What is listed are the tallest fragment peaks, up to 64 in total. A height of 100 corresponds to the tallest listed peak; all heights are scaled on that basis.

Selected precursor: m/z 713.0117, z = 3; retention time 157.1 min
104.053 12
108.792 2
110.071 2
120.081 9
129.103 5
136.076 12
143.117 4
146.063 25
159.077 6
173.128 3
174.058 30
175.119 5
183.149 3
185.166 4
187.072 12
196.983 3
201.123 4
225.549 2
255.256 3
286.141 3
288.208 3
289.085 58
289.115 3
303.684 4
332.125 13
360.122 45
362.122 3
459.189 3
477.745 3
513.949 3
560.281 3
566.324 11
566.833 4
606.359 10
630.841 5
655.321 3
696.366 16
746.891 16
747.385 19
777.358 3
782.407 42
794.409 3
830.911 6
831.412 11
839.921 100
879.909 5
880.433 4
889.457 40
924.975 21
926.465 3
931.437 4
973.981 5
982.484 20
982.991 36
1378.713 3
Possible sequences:
1. (ac)-MDAVDATMEKLRAQC(cam)LSR, 0.99
Mods: acetylation on the N-terminus and carbamidomethylation on C15; Chemical formula: C86H149N27O30S3; Calculated mass: 2136.0126 Da; Neutral mass: 2136.013 Da; Order not shown by the fragments: K10-S17
Marked peaks:
ion	m/z
y14++	839.921
b2+	289.085
b3+	360.122
y13++	782.407
y15++	889.457
y17++ isotope	982.991
b1+	174.058
a1+	146.063
y16++	924.975
y17++	982.484
y12++	746.891
y11++	696.366
a3+	332.125
M immonium	104.053
internal-DA	187.072
y9++	566.324
y14-NH3++	831.412
internal-DA-CO	159.077
y14-H2O++	830.911
y17-NH3++	973.981
y1+	175.119
y10++	630.841
internal-LS	201.123
b4+	459.189
internal-LS-CO	173.128
internal-DAV	286.141

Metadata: The material is from Homo sapiens. The fragmentation method was HCD.